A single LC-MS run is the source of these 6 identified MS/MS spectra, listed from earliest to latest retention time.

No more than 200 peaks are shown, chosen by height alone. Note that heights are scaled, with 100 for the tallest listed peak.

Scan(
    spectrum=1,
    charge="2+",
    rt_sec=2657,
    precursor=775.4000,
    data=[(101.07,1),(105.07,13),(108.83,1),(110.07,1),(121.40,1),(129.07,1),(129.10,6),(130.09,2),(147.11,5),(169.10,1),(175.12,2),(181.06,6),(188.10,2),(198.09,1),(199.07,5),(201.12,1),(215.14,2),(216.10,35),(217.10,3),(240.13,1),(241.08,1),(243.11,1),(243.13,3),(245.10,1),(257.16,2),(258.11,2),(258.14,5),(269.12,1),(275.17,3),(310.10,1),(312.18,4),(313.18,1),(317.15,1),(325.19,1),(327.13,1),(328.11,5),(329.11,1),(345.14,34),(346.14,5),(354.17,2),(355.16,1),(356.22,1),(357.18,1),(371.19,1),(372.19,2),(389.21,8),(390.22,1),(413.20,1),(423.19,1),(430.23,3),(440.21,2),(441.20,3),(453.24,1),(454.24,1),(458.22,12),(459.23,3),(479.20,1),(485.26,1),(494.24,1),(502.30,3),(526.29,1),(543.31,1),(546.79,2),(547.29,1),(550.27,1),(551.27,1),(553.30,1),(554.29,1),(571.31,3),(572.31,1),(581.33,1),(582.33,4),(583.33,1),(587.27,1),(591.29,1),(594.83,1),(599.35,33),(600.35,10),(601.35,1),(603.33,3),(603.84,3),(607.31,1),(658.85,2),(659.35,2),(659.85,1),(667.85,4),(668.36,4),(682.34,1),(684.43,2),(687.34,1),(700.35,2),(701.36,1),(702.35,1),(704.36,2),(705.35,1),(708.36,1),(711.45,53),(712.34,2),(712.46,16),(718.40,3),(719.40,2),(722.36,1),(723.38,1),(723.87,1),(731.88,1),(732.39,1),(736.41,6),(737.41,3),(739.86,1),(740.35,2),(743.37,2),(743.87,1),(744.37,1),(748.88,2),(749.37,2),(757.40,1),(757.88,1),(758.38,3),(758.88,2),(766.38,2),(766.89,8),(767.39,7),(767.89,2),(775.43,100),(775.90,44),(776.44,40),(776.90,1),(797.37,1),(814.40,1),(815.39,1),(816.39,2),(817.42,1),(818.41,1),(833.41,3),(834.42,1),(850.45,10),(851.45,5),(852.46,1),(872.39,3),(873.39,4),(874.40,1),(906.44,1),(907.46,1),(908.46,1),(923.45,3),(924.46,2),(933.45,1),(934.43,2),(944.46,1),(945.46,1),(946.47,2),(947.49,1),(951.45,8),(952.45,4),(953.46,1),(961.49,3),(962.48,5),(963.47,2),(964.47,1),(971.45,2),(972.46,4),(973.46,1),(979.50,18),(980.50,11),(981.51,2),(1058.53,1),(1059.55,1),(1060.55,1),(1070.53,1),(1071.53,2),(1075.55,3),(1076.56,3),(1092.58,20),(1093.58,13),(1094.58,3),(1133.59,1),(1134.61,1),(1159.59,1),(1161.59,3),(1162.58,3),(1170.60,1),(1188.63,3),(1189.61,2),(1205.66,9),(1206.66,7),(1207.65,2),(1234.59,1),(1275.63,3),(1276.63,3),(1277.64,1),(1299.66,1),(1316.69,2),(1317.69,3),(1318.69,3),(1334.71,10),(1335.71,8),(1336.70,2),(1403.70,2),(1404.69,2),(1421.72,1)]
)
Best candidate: SQELLENHPLNQK
Match confidence: confident, 99%
Peak assignments:
- 216.10: b2
- 345.14: b3
- 599.35: y5
- 1092.58: y9
- 979.50: y8
- 1093.58: y9 M+1
- 458.22: b4
- 980.50: y8 M+1
- 1334.71: y11
- 850.45: y7
- 600.35: y5 M+1
- 1205.66: y10
- 1335.71: y11 M+1
- 951.45: b8
- 389.21: y3
- 766.89: precursor-NH3^2
- 767.39: precursor-NH3^2 M+1
- 1206.66: y10 M+1
- 736.41: y6
- 129.10: y1-H2O
- 851.45: y7 M+1
- 147.11: y1
- 328.11: b3-NH3
- 346.14: b3 M+1
- 199.07: b2-NH3
- 258.14: y2-NH3
- 667.85: y11^2
- 952.45: b8 M+1
- 668.36: y11^2 M+1
- 582.33: y5-NH3
- 923.45: a8
- 441.20: b4-NH3
- 571.31: b5
- 603.33: y10^2
- 1275.63: b11
- 1317.69: y11-NH3
- 275.17: y2
- 1075.55: y9-NH3
- 243.13: internal EL
- 603.84: y10^2 M+1
- 961.49: y8-H2O
- 502.30: y4
- 1188.63: y10-NH3
- 459.23: b4 M+1
- 1276.63: b11 M+1
- 1318.69: y11-NH3 M+1
- 1162.58: b10 M+1
- 430.23: a4
- 1161.59: b10
- 737.41: y6 M+1
- 1076.56: y9-NH3 M+1
- 217.10: b2 M+1
- 130.09: y1-NH3
- 1336.70: y11 M+2
- 767.89: precursor-NH3^2 M+2
- 546.79: y9^2
- 1316.69: y11-H2O
- 257.16: y2-H2O
- 440.21: b4-H2O
- 659.35: y11-H2O^2 M+1
- 934.43: b8-NH3
- 1403.70: b12
- 924.46: a8 M+1
- 372.19: y3-NH3
- 188.10: a2
- 700.35: b6
- 258.11: internal QE
- 658.85: y11-H2O^2
- 215.14: internal EL-CO
- 110.07: immonium H
- 101.07: immonium Q
- 198.09: b2-H2O
- 723.87: y12-NH3^2 M+1
- 327.13: b3-H2O
- 723.38: y12-NH3^2
- 390.22: y3 M+1
- 1133.59: a10
- 371.19: internal QEL
- 572.31: b5 M+1
- 243.11: internal NQ
- 953.46: b8 M+2
- 453.24: internal PLNQ
- 553.30: b5-H2O
- 543.31: a5
- 594.83: y10-NH3^2
- 701.36: b6 M+1
- 682.34: b6-H2O
- 356.22: internal ELL
- 814.40: b7
- 325.19: internal PLN
- 547.29: y9^2 M+1
- 357.18: internal LEN
- 317.15: a3
- 659.85: y11-H2O^2 M+2
- 797.37: b7-NH3
- 702.35: b12^2
- 329.11: b3-NH3 M+1
- 1277.64: b11 M+2
- 852.46: y7 M+2
- 583.33: y5-NH3 M+1
- 494.24: internal LENH
- 1134.61: a10 M+1

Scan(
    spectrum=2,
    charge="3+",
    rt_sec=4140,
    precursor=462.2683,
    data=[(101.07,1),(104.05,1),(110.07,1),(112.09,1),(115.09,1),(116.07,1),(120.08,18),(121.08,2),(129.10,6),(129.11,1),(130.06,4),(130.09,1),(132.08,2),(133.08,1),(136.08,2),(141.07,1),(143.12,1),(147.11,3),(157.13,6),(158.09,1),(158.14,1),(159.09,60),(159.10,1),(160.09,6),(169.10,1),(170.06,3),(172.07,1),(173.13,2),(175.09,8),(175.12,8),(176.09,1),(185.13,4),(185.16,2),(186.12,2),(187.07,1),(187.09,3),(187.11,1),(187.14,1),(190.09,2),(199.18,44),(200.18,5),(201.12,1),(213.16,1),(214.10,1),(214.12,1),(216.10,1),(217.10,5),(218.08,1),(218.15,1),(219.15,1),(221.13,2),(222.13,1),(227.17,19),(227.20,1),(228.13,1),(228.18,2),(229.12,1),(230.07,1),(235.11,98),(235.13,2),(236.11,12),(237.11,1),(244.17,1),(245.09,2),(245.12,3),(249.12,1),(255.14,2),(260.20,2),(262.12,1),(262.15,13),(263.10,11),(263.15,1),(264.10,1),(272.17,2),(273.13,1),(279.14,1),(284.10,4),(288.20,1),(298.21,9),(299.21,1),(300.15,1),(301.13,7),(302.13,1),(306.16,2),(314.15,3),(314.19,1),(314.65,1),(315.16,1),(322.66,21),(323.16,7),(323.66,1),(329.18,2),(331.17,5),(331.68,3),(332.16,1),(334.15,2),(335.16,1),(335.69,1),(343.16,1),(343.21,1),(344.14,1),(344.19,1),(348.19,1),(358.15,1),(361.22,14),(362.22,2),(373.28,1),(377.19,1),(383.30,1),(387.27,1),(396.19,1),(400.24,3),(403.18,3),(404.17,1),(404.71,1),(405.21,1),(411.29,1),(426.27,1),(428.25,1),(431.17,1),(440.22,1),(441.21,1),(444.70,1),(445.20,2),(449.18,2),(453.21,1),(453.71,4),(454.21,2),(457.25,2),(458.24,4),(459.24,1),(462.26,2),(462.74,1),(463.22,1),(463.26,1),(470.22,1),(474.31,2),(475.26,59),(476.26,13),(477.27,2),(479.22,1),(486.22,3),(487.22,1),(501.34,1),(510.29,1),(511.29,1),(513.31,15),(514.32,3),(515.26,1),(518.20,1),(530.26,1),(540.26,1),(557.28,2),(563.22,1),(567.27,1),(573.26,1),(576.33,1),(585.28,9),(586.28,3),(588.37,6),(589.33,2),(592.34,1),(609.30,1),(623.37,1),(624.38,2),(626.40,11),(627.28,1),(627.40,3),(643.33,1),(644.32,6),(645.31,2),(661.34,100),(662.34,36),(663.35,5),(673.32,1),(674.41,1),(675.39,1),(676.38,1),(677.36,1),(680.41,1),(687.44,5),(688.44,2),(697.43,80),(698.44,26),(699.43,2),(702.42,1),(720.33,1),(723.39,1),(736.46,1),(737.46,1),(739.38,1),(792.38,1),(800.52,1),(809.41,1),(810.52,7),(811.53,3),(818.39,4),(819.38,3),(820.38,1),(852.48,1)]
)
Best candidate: YHGAGVIVSQLLK
Match confidence: probable, 90%
Peak assignments:
- 585.28: b6
- 301.13: b2
- 588.37: y5
- 129.10: y1-H2O
- 687.44: y6
- 147.11: y1
- 586.28: b6 M+1
- 557.28: a6
- 136.08: immonium Y
- 688.44: y6 M+1
- 260.20: y2
- 130.09: y1-NH3
- 302.13: b2 M+1
- 110.07: immonium H
- 101.07: immonium Q
- 373.28: y3
- 273.13: a2
- 187.14: y3^2
- 567.27: b6-H2O
- 501.34: y4
- 358.15: b3
- 800.52: y7
Probable second peptide in the scan: IIAILQPR, 2+, precursor 462.30. Ions: y1 175.12, b2 227.17, y2 272.17, b3 298.21, b4 411.29, y4 513.31, y5 626.40, y6 697.43, y7 810.52

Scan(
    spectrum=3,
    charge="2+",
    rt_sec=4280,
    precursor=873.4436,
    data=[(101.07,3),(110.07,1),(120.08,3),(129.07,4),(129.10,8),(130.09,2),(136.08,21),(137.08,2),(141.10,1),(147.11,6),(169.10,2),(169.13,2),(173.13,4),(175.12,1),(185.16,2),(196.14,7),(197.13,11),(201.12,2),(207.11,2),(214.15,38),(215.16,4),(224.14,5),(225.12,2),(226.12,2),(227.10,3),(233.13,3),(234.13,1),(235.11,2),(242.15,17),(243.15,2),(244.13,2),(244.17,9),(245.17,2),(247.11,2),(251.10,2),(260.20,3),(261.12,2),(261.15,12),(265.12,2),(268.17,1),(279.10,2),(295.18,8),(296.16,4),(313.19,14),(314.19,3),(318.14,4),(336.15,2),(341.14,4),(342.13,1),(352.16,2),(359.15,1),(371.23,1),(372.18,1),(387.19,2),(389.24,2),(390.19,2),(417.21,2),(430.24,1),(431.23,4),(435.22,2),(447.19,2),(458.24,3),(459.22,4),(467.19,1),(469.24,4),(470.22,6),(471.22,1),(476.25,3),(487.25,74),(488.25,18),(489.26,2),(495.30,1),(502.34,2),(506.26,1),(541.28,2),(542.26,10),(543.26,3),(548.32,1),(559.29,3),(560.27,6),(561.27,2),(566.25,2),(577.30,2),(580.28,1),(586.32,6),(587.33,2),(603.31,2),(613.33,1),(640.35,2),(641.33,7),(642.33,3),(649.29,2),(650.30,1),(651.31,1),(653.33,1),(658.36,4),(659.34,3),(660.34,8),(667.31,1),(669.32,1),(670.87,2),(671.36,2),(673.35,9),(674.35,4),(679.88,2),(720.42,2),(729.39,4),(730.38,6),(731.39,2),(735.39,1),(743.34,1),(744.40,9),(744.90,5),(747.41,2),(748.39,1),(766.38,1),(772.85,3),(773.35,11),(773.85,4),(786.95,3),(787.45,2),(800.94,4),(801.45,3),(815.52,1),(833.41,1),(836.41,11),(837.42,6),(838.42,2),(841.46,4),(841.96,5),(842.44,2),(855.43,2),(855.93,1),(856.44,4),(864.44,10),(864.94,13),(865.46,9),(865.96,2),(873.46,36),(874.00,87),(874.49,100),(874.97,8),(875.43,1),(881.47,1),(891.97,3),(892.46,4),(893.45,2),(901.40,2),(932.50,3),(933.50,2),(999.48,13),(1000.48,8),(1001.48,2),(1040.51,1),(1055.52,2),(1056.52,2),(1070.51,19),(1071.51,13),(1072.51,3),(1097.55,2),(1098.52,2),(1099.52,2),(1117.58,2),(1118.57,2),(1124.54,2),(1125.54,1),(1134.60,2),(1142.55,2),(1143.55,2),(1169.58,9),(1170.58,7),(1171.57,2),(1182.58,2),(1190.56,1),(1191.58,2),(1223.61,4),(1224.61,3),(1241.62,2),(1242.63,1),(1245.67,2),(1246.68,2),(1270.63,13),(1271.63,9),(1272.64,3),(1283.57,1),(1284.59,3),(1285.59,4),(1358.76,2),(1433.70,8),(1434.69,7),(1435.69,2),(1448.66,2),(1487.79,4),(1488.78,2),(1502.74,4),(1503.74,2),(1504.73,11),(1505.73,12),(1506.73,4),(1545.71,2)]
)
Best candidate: QIAYTVAYYSVPENK
Match confidence: confident, 99%
Peak assignments:
- 487.25: y4
- 214.15: a2
- 136.08: immonium Y
- 1070.51: y9
- 488.25: y4 M+1
- 242.15: b2
- 313.19: b3
- 864.94: precursor-H2O^2 M+1
- 1270.63: y11
- 999.48: y8
- 1071.51: y9 M+1
- 1505.73: y13 M+1
- 261.15: y2
- 1504.73: y13
- 836.41: y7
- 197.13: internal VP
- 864.44: precursor-H2O^2
- 1271.63: y11 M+1
- 673.35: y6
- 1169.58: y10
- 1000.48: y8 M+1
- 1433.70: y12
- 129.10: y1-H2O
- 295.18: b3-H2O
- 1170.58: y10 M+1
- 1434.69: y12 M+1
- 560.27: b5-NH3
- 470.22: y4-NH3
- 837.42: y7 M+1
- 147.11: y1
- 586.32: y5
- 224.14: b2-H2O
- 892.46: b8-H2O
- 318.14: internal AYT-H2O
- 296.16: b3-NH3
- 1506.73: y13 M+2
- 341.14: internal PEN
- 173.13: internal TV-CO
- 729.39: b7-H2O
- 469.24: y4-H2O
- 674.35: y6 M+1
- 215.16: a2 M+1
- 658.36: b6-H2O
- 459.22: b4-NH3
- 101.07: a1
- 659.34: b6-NH3
- 1272.64: y11 M+2
- 559.29: b5-H2O
- 227.10: internal PE
- 458.24: b4-H2O
- 1072.51: y9 M+2
- 476.25: b4
- 314.19: b3 M+1
- 1435.69: y12 M+2
- 1001.48: y8 M+2
- 169.13: internal VP-CO
- 893.45: b8-NH3
- 225.12: b2-NH3
- 130.09: y1-NH3
- 1142.55: b10-H2O
- 244.13: y2-NH3
- 489.26: y4 M+2
- 390.19: y3
- 247.11: internal YT-H2O
- 201.12: internal TV
- 435.22: internal AYTV
- 1143.55: b10-H2O M+1
- 235.11: internal AY
- 1055.52: b9-H2O
- 207.11: internal AY-CO
- 336.15: internal AYT
- 587.33: y5 M+1
- 1056.52: b9-H2O M+1
- 265.12: internal YT
- 561.27: b5-NH3 M+1
- 577.30: b5
- 1241.62: b11-H2O
- 251.10: internal YS
- 838.42: y7 M+2
- 137.08: immonium Y M+1
- 747.41: b7
- 1242.63: b11-H2O M+1
- 372.18: y3-H2O
Probable second peptide in the scan: FGFIVRPDANKLEIK, 2+, precursor 874.00. Ions: y2 260.20, b3 352.16, y3 389.24, b6 720.42, b8 932.50, b10 1117.58, b11 1245.67, b12 1358.76, b13 1487.79

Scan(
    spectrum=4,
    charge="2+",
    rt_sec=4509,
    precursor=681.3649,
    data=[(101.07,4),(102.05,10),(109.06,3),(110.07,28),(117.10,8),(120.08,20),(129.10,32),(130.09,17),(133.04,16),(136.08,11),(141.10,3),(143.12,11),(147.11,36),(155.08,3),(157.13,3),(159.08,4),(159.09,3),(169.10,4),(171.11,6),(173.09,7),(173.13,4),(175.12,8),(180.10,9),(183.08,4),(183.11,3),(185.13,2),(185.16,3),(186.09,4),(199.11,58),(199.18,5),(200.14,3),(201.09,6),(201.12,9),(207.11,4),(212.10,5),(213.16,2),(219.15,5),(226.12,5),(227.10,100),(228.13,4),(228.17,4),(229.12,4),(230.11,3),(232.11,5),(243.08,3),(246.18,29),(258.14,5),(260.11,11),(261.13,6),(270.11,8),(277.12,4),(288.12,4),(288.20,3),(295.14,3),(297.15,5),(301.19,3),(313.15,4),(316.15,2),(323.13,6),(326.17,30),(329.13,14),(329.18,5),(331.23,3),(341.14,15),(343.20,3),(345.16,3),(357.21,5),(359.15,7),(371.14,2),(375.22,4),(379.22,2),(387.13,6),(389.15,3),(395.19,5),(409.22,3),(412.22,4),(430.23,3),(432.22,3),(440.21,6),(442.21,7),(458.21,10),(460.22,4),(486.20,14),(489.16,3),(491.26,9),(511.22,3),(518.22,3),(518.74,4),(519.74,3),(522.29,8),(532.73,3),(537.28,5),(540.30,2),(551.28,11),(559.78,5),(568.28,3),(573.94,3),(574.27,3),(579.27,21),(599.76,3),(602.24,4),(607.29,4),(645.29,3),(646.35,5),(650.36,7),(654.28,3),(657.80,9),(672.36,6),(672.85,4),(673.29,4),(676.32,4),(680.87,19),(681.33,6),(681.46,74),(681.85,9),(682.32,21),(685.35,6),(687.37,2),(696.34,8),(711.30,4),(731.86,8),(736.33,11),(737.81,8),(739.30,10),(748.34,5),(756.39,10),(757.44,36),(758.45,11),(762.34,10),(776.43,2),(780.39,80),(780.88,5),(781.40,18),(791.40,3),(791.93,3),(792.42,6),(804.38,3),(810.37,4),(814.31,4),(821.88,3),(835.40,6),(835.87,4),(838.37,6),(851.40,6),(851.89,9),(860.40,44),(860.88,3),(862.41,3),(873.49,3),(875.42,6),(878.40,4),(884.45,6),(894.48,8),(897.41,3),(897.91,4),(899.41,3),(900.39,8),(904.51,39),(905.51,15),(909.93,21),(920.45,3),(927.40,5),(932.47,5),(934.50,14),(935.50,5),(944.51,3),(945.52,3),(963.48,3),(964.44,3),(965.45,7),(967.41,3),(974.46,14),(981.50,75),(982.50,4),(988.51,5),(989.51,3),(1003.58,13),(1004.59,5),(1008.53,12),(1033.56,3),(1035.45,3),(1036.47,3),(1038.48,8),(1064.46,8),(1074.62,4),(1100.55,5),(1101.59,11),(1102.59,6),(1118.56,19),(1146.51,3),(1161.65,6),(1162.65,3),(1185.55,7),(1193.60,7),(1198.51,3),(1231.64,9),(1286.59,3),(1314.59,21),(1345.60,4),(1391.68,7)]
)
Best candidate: EASAVFPETVLAK
Match confidence: probable, 90%
Peak assignments:
- 904.51: y8
- 147.11: y1
- 757.44: y7
- 129.10: y1-H2O
- 120.08: immonium F
- 130.09: y1-NH3
- 905.51: y8 M+1
- 341.14: b4-H2O
- 1003.58: y9
- 758.45: y7 M+1
- 102.05: a1
- 201.12: y2-NH3
- 270.11: b3-H2O
- 173.09: a2
- 359.15: b4
- 672.36: precursor-H2O^2
- 440.21: b5-H2O
- 1161.65: y11
- 201.09: b2
- 1004.59: y9 M+1
- 672.85: precursor-NH3^2
- 183.08: b2-H2O
- 1074.62: y10
- 288.12: b3
- 331.23: y3
- 1162.65: y11 M+1
- 200.14: y2-H2O
- 379.22: y7^2
Probable second peptide in the scan: LM[+15.9949]LDNLTLQER, 2+, precursor 681.36. Ions: y1 175.12, b2 261.13, y3 432.22, y5 646.35, y8 988.51, y9 1101.59

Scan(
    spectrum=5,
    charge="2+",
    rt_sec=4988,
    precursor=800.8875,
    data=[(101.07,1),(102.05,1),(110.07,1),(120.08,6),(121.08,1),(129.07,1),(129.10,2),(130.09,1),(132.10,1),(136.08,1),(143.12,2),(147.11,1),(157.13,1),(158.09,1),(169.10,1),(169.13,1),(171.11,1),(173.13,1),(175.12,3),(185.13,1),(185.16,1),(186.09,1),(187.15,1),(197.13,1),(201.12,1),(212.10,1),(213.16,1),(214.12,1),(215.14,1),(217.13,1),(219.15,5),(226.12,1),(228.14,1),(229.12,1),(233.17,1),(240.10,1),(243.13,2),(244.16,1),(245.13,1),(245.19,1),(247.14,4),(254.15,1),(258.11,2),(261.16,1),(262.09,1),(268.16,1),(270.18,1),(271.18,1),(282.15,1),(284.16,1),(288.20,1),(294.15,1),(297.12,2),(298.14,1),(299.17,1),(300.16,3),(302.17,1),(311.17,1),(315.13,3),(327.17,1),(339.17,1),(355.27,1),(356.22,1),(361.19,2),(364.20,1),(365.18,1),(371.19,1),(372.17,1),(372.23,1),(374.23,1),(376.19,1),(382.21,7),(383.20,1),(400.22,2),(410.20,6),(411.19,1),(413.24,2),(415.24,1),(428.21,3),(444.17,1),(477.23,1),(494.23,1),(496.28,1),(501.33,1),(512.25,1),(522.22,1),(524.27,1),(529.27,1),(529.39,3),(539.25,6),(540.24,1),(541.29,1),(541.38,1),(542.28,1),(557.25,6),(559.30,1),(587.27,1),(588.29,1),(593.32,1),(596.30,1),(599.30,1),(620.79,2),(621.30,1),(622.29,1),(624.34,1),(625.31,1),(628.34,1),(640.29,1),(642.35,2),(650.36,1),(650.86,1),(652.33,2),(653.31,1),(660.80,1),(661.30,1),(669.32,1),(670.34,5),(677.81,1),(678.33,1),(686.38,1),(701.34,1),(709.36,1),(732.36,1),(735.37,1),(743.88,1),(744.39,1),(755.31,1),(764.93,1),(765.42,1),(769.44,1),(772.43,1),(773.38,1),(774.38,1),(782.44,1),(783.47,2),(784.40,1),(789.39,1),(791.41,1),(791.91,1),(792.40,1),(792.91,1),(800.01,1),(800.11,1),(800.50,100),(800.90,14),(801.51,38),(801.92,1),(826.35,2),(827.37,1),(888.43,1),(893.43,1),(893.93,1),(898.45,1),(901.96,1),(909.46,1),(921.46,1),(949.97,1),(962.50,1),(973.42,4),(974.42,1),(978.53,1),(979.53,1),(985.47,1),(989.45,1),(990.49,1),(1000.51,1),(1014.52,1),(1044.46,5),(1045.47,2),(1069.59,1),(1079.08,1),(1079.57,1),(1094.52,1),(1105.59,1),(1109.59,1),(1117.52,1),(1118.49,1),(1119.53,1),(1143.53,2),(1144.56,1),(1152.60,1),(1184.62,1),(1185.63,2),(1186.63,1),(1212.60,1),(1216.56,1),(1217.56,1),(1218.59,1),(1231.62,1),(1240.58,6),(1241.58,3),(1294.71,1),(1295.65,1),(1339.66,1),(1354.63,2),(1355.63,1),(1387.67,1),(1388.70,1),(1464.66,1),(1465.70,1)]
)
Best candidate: FVNPVAFADYTNDK
Match confidence: confident, 99%
Peak assignments:
- 382.21: internal NPVA
- 120.08: immonium F
- 1240.58: y11
- 219.15: a2
- 1044.46: y9
- 973.42: y8
- 247.14: b2
- 1241.58: y11 M+1
- 361.19: b3
- 826.35: y7
- 1045.47: y9 M+1
- 129.10: y1-H2O
- 1354.63: y12
- 620.79: y11^2
- 1143.53: y10
- 640.29: y5
- 311.17: internal VNP
- 974.42: y8 M+1
- 136.08: immonium Y
- 1355.63: y12 M+1
- 147.11: y1
- 621.30: y11^2 M+1
- 677.81: y12^2
- 268.16: internal PVA
- 477.23: y4
- 415.24: internal PVAF
- 130.09: y1-NH3
- 628.34: b6
- 121.08: immonium F M+1

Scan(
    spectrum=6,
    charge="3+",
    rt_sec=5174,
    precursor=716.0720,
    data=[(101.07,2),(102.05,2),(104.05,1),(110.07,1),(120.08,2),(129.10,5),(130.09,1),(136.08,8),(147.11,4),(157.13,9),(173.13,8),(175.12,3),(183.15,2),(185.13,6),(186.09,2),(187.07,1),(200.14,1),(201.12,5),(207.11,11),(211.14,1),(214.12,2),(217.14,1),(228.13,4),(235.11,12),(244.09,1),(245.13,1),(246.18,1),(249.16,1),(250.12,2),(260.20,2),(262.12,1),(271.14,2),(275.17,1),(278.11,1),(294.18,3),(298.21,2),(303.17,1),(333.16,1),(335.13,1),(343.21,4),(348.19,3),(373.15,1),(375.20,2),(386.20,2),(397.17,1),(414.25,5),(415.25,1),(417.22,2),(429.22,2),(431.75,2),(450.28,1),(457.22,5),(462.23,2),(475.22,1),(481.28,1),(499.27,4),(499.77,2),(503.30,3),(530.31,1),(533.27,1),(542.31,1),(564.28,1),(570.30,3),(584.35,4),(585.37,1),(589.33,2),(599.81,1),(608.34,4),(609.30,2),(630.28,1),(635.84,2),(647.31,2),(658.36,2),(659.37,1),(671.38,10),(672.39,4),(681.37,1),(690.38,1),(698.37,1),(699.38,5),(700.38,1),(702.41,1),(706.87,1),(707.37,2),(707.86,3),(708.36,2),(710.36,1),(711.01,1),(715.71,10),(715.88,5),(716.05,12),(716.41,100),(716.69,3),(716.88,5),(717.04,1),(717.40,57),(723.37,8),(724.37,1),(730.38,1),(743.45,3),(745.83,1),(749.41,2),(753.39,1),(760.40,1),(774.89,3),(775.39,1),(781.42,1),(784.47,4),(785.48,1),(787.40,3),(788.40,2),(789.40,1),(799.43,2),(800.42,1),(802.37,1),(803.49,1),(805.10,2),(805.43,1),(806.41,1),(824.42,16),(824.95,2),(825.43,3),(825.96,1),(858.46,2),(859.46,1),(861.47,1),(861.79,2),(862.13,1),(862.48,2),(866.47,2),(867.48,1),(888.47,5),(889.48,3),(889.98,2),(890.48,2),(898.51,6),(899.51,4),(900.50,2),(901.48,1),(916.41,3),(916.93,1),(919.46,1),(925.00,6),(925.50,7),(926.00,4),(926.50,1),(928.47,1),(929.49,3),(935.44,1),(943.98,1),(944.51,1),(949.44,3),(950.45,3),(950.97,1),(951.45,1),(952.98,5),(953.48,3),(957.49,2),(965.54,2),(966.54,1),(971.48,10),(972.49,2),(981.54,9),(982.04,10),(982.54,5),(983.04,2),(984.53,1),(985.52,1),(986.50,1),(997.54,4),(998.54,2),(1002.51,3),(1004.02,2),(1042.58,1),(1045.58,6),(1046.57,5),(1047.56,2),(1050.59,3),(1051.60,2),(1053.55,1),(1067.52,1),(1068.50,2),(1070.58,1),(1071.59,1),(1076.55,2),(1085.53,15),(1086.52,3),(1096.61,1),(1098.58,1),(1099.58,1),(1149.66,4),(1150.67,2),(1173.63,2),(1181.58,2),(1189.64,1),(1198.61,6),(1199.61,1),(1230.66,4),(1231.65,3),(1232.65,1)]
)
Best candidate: AILAEIRPADVPLEQLNQR
Match confidence: confident, 99%
Peak assignments:
- 982.04: y17^2 M+1
- 981.54: y17^2
- 157.13: a2
- 925.50: y16^2 M+1
- 925.00: y16^2
- 185.13: b2
- 982.54: y17^2 M+2
- 499.27: y8^2
- 1149.66: b11
- 926.00: y16^2 M+2
- 997.54: y8
- 1050.59: b10
- 889.48: y15^2
- 175.12: y1
- 787.40: y6
- 900.50: y7
- 499.77: y8^2 M+1
- 889.98: y15^2 M+1
- 824.95: y14^2
- 417.22: y3
- 1150.67: b11 M+1
- 658.36: y5
- 101.07: immonium Q
- 1051.60: b10 M+1
- 102.05: immonium E
- 998.54: y8 M+1
- 298.21: b3
- 890.48: y15^2 M+2
- 983.04: y17^2 M+3
- 659.37: y5 M+1
- 926.50: y16^2 M+3
- 530.31: y4
- 681.37: y12-H2O^2
- 1096.61: y9
Probable second peptide in the scan: SIGQFNLSGIAPAR, 2+, precursor 715.89. Ions: b2 201.12, y3 343.21, b4 386.20, y4 414.25, b5 533.27, y6 584.35, b6 647.31, y7 671.38, b7 760.40, y8 784.47, y9 898.51, y10 1045.58, y11 1173.63, y12 1230.66

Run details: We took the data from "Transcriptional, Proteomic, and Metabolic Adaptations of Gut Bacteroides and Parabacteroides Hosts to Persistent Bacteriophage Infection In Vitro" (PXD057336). Digest: trypsin. Instrument = Orbitrap Exploris 480; fragmentation = HCD.